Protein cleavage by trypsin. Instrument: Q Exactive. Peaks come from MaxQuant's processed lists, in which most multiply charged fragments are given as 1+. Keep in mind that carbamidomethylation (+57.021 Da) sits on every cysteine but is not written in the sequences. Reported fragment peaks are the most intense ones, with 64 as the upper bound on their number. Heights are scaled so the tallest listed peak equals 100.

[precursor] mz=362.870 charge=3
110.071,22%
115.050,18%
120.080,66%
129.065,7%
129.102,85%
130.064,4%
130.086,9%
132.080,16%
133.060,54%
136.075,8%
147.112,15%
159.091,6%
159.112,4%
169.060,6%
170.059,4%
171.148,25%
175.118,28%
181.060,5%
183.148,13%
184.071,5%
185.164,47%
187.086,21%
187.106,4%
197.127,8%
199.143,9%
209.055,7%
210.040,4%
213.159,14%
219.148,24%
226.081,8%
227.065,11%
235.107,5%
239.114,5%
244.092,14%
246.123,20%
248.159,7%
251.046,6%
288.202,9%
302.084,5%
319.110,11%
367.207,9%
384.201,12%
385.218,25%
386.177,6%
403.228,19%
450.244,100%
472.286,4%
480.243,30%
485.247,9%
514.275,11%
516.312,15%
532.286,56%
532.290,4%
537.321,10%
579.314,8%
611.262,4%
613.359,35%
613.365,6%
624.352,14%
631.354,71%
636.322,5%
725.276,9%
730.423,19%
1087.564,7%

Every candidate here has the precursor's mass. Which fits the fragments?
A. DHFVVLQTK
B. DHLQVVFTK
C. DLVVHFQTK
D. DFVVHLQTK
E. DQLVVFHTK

E, i.e. DQLVVFHTK.

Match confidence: 99%
Fragment matches: immonium H = 110.071 | immonium F = 120.080 | y1-H2O = 129.102 | y1-NH3 = 130.086 | y1 = 147.112 | b2-H2O = 226.081 | b2-NH3 = 227.065 | b2 = 244.092 | y2 = 248.159 | y3-H2O = 367.207 | int(VFH) = 384.201 | y3 = 385.218 | int(VFHT) = 485.247 | y4-H2O = 514.275 | y4 = 532.286 | y5 = 631.354 | y6 = 730.423